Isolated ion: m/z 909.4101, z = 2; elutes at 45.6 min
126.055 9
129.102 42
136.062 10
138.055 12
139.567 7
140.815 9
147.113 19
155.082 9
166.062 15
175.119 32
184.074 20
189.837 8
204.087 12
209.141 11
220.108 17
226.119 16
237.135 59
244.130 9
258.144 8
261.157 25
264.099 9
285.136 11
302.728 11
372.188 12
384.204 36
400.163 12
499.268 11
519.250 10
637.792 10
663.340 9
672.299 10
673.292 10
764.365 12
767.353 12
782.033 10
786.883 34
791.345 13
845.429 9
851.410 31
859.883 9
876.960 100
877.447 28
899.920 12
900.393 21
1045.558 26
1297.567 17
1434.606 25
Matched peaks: y1 +K 147.11; y2 +N 261.16; y4 +EE 519.25; y6 +TF 767.35; y11 1297.57; y12 +H 1434.61; y13^2+ +F 791.35; y14^2+ +H 859.88; b2 +VH 237.14; b3 +F 384.20; y1-H2O 129.10; y2-NH3 244.13; y3-H2O 372.19; a2 209.14; parent-H2O^2+ 900.39; internal-FHD 400.16
Match: VHFHDQADTTFEENK
ID confidence: 99%
Close rivals: n/a
PTMs: none
Calculated monoisotopic mass: 1816.8016 Da
Intensity explained: 39%
Bonds covered: 8 of 14
Residues the ladder does not order: D5-T9, T10-F11

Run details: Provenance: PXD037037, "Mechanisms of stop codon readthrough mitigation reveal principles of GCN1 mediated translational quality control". The study covers Caenorhabditis elegans and Homo sapiens. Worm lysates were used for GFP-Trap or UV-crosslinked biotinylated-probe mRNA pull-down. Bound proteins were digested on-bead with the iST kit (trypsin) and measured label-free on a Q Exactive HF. The protein sample was treated with trypsin for digestion. Data were collected with HCD fragmentation on Q Exactive HF.